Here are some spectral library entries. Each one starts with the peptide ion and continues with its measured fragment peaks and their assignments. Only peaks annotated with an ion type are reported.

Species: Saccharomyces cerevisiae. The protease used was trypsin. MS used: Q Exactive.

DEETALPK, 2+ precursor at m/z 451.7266
70.065 16 immonium P
84.044 8 immonium E-H2O
84.081 44 immonium K-NH3
86.096 35 immonium L/I
88.039 17 a1
101.107 5 immonium K
102.055 21 immonium E
129.102 27 y1-H2O
130.087 5 y1-NH3
147.112 16 y1
217.081 70 a2
226.153 8 y2-H2O
244.164 100 y2
245.075 31 b2
302.132 7 int(ETA)
357.246 4 y3
428.282 5 y4
529.328 19 y5
640.363 5 y6-H2O
658.371 24 y6
P(correct): 0.99